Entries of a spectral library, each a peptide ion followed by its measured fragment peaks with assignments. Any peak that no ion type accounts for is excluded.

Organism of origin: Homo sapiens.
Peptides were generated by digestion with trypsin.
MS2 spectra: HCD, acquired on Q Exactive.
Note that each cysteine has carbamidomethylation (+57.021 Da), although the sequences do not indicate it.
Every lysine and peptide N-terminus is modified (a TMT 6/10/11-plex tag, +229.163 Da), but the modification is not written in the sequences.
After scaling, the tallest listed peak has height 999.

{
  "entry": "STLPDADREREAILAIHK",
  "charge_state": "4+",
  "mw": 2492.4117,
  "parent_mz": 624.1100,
  "ms2": {"230.170": [871, "intact tag"], "257.171": [400, "y2^2+"], "313.713": [43, "y3^2+"], "317.203": [28, "b1"], "376.276": [999, "y1"], "418.249": [101, "b2"], "500.592": [39, "b11^3+"], "513.335": [569, "y2"], "522.320": [124, "y11^3+"], "531.333": [149, "b3"], "561.969": [50, "b13^3+"], "584.342": [201, "y13^3+"], "599.663": [124, "b14^3+"], "619.607": [110, "precursor-H2O^4+"], "619.856": [284, "precursor-NH3^4+"], "626.419": [127, "y3"], "697.456": [115, "y4"], "704.924": [38, "y10^2+"], "706.719": [38, "b17^3+"], "741.872": [45, "b11-NH3^2+"], "743.412": [395, "b5"], "777.390": [152, "b12-NH3^2+"], "785.901": [30, "b12^2+"], "833.930": [148, "b13-NH3^2+"], "925.995": [91, "b15-NH3^2+"], "934.506": [55, "b15^2+"]}
}
Reliability: 99%

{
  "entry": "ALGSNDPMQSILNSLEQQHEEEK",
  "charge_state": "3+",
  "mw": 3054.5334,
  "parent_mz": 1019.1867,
  "ms2": {"198.087": [27, "QS-H2O internal"], "201.123": [25, "SI internal"], "202.082": [31, "SN internal"], "216.098": [24, "QS internal"], "229.100": [25, "PM internal"], "230.170": [412, "intact tag"], "273.212": [28, "a1"], "297.156": [25, "LNS-H2O internal"], "301.207": [131, "b1"], "315.166": [35, "LNS internal"], "357.159": [152, "PMQ internal"], "376.275": [250, "y1"], "386.296": [23, "a2"], "414.292": [132, "b2"], "450.734": [95, "y5^2+"], "471.313": [87, "b3"], "505.318": [171, "y2"], "558.344": [90, "b4"], "570.284": [35, "y7-NH3^2+"], "616.351": [30, "y3-H2O"], "634.361": [207, "y3"], "654.379": [141, "b5-H2O"], "672.387": [85, "b5"], "745.392": [32, "y4-H2O"], "763.403": [289, "y4"], "769.406": [102, "b6-H2O"], "787.415": [999, "b6"], "900.463": [285, "y5"], "987.513": [27, "a8"], "998.483": [27, "b8-NH3"], "1010.517": [27, "y6-H2O"], "1011.496": [80, "y6-NH3"], "1013.505": [23, "precursor-NH3^3+"], "1015.507": [244, "b8"], "1028.520": [68, "y6"], "1138.562": [23, "y7-H2O"], "1139.551": [36, "y7-NH3"], "1143.562": [122, "b9"], "1212.590": [107, "b10-H2O"], "1230.600": [149, "b10"], "1267.601": [63, "y8-H2O"], "1285.616": [125, "y8"], "1325.668": [32, "b11-H2O"], "1343.682": [76, "b11"], "1398.712": [80, "y9"], "1456.779": [28, "b12"], "1485.738": [67, "y10"], "1570.810": [24, "b13"], "1599.789": [77, "y11"]}
}
Reliability: 99%

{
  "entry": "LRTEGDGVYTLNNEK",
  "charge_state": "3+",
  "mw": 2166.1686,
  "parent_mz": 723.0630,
  "ms2": {"136.076": [408, "immonium Y"], "187.144": [120, "TL-CO internal"], "215.139": [20, "TL internal"], "228.134": [21, "LN internal"], "229.093": [52, "NN internal"], "230.170": [551, "intact tag"], "237.123": [48, "YT-CO internal"], "247.107": [64, "YT-H2O internal"], "250.181": [20, "b2^2+"], "265.118": [55, "YT internal"], "329.181": [18, "TLN internal"], "343.254": [54, "b1"], "365.225": [101, "b4^2+"], "376.275": [586, "y1"], "451.250": [999, "b6^2+"], "471.247": [17, "b7-NH3^2+"], "479.761": [423, "b7^2+"], "487.307": [104, "y2-H2O"], "505.317": [264, "y2"], "529.295": [457, "b8^2+"], "583.377": [18, "b3-NH3"], "596.829": [208, "y8-NH3^2+"], "601.819": [20, "b9-H2O^2+"], "602.334": [83, "y3-NH3"], "610.826": [506, "b9^2+"], "619.361": [345, "y3"], "652.345": [516, "b10-H2O^2+"], "661.350": [270, "b10^2+"], "708.889": [44, "b11-H2O^2+"], "712.418": [27, "b4-NH3"], "716.376": [219, "y4-NH3"], "729.444": [49, "b4"], "733.403": [635, "y4"], "774.914": [72, "b12^2+"], "829.456": [43, "y5-NH3"], "846.485": [239, "y5"], "884.464": [62, "b6-NH3"], "901.493": [296, "b6"], "930.516": [80, "y6-NH3"], "941.486": [156, "b7-NH3"], "947.533": [149, "y6"], "958.515": [279, "b7"], "1029.587": [380, "a8"], "1040.552": [91, "b8-NH3"], "1057.582": [285, "b8"], "1093.573": [24, "y7-NH3"], "1110.600": [80, "y7"], "1192.649": [176, "y8-NH3"], "1203.619": [17, "b9-NH3"], "1220.643": [132, "b9"], "1249.660": [26, "y9-NH3"], "1266.688": [85, "y9"], "1293.699": [84, "a10"], "1303.682": [114, "b10-H2O"], "1321.685": [71, "b10"]}
}
Reliability: 99%

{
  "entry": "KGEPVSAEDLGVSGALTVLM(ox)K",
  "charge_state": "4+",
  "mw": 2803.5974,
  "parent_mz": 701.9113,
  "ms2": {"145.061": [34, "SG internal"], "173.129": [47, "TV-CO internal"], "197.129": [46, "PV internal"], "201.124": [39, "TV internal"], "215.139": [51, "LT internal"], "216.098": [47, "SGA internal"], "226.119": [55, "GVS-H2O internal"], "230.170": [432, "intact tag"], "244.129": [26, "GVS internal"], "376.276": [358, "y1"], "387.248": [87, "b3^2+"], "403.146": [17, "SAED internal"], "435.776": [29, "b4^2+"], "459.313": [188, "y2-CH4SO"], "485.310": [130, "b5^2+"], "519.822": [43, "b6-H2O^2+"], "528.827": [122, "b6^2+"], "555.334": [17, "b7-H2O^2+"], "564.346": [123, "b7^2+"], "572.397": [219, "y3-CH4SO"], "587.428": [30, "b1"], "628.866": [138, "b8^2+"], "671.466": [140, "y4-CH4SO"], "677.375": [48, "b9-H2O^2+"], "686.380": [999, "b9^2+"], "742.923": [244, "b10^2+"], "745.498": [17, "a3"], "762.426": [63, "b11-H2O^2+"], "771.433": [902, "b11^2+"], "772.513": [185, "y5-CH4SO"], "773.500": [81, "b3"], "820.966": [135, "b12^2+"], "855.478": [46, "b13-H2O^2+"], "864.484": [48, "b13^2+"], "883.988": [67, "b14-H2O^2+"], "885.598": [53, "y6-CH4SO"], "892.993": [52, "b14^2+"], "928.513": [73, "b15^2+"], "969.613": [31, "b5"], "1013.660": [22, "y8-CH4SO"], "1100.692": [36, "y9-CH4SO"], "1371.754": [27, "b9"]}
}
Reliability: 90%